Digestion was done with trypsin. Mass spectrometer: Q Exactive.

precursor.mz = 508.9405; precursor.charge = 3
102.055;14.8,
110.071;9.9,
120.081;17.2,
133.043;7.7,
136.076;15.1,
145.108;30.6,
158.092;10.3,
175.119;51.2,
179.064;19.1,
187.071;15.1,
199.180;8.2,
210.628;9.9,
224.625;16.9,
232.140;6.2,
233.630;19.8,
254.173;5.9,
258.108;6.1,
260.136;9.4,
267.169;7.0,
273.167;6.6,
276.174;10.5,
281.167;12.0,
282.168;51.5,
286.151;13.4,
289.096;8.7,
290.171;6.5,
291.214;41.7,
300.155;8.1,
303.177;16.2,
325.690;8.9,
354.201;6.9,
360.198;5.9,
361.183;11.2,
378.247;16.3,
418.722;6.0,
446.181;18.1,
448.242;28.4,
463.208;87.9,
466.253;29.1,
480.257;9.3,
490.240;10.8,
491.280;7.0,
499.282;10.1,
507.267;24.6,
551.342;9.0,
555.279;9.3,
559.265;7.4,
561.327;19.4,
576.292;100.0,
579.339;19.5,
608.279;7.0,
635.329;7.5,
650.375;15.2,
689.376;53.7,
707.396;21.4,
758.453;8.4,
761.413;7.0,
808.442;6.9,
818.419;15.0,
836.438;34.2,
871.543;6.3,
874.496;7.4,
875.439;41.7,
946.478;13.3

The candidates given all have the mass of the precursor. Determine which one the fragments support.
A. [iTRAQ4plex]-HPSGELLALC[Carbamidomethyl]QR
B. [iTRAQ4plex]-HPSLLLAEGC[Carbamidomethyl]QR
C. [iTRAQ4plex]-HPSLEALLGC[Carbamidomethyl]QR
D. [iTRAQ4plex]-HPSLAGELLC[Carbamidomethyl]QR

Option D: [iTRAQ4plex]-HPSLAGELLC[Carbamidomethyl]QR.

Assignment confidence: secure
Fragment assignments:
102.055	E immonium
110.071	H immonium
133.043	C(cam) immonium
145.108	intact tag
158.092	y1-NH3
175.119	y1
187.071	int. GE
224.625	b3-H2O²⁺
233.630	b3²⁺
254.173	a1
258.108	int. AGE
281.167	b4-H2O²⁺
282.168	b1
286.151	y2-NH3
289.096	int. C[Carbamidomethyl]Q
290.171	b4²⁺
300.155	int. GEL
303.177	y2
325.690	b5²⁺
354.201	b6²⁺
418.722	b7²⁺
446.181	y3-NH3
448.242	b3-H2O
463.208	y3
466.253	b3
551.342	a4
555.279	int. PSLAGE
559.265	y4-NH3
561.327	b4-H2O
576.292	y4
579.339	b4
650.375	b5
689.376	y5
707.396	b6
808.442	a7
818.419	y6
836.438	b7
875.439	y7
946.478	y8